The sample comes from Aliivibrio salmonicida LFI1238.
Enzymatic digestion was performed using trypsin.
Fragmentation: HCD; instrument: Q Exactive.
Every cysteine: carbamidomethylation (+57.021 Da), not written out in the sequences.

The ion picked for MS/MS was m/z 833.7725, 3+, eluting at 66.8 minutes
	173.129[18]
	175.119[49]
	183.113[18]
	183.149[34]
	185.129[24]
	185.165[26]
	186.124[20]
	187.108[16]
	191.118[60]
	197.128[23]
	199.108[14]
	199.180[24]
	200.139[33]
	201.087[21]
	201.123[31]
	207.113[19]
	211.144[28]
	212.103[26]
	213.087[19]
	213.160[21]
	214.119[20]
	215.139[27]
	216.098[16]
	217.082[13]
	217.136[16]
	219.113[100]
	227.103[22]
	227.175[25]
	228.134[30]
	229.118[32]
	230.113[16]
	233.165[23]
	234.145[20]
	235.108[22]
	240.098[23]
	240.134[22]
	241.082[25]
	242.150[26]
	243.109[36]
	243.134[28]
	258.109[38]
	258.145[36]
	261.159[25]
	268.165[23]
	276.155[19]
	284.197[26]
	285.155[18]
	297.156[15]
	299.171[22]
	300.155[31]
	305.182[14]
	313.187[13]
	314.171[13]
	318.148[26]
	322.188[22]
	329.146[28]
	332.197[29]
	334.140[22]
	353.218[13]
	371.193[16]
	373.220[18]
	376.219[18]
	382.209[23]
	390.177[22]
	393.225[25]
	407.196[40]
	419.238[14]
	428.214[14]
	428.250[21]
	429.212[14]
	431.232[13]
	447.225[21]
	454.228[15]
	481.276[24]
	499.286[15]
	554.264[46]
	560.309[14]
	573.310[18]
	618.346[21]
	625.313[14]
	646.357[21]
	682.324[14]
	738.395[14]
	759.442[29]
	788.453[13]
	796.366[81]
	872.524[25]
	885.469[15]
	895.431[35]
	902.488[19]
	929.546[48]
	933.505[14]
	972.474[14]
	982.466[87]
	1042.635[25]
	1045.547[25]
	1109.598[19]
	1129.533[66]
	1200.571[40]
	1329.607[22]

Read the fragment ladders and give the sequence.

Taking the precursor at m/z 833.7725 with its charge of 3+, we get a neutral mass of 2498.296 Da.

y ions in order from the C-terminus, measured from water plus a proton (19.018):
y2 276.155: +257.137 = a gap that fits E + K, or R + T (order open)
y3 407.196: +131.041 = M
y4 554.264: +147.068 = F
y5 682.324: +128.060 = Q
y6 796.366: +114.042 = N
y7 895.431: +99.065 = V
y8 982.466: +87.035 = S
y9 1129.533: +147.067 = F
y10 1200.571: +71.038 = A
y11 1329.607: +129.036 = E
End of the y ladder to MH+: 1169.70 = a gap (residues unknown)

From a start of one proton (1.007), the b ions read from the N-terminal end:
b2 200.139: +199.132 = a gap that fits A + K (order open)
b4 428.250: +228.111 = a gap that fits D + L/I, or E + V, or M + P (order open)
b5 499.286: +71.036 = A
b6 646.357: +147.071 = F
b7 759.442: +113.085 = L/I
b8 872.524: +113.082 = L/I
b9 929.546: +57.022 = G
b10 1042.635: +113.089 = L/I

Given the precursor mass, the b ion at 1042.635 and the y ion at 1329.607 break bonds that are 128.07 apart: Q

These steps get as far as {199.132}{228.111}AFLLGLQEAFSVNQFM{257.137}, leaving the gaps open. Read L as L or I.

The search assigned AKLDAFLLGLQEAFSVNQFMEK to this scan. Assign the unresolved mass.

199.132 = AK (calculated 199.132)
228.111 = LD (calculated 228.111)
257.137 = EK (calculated 257.138)
The peptide's calculated mass is 2498.288 Da.

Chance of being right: 0.99
Fragment assignments: 183.11 = b2-NH3 | 200.14 = b2 | 258.15 = y2-H2O | 276.16 = y2 | 284.20 = internal LLG | 299.17 = internal GLQ | 300.16 = internal LDA | 329.15 = internal QEA | 332.20 = internal AFL | 334.14 = internal DAF | 371.19 = internal LQE | 390.18 = y6-NH3²⁺ | 407.20 = y3 | 428.21 = internal GLQE | 428.25 = b4 | 429.21 = internal SVNQ | 447.23 = internal LDAF | 481.28 = b5-H2O | 499.29 = b5 | 554.26 = y4 | 646.36 = b6 | 682.32 = y5 | 759.44 = b7 | 796.37 = y6 | 872.52 = b8 | 895.43 = y7 | 929.55 = b9 | 982.47 = y8 | 1042.64 = b10 | 1129.53 = y9 | 1200.57 = y10 | 1329.61 = y11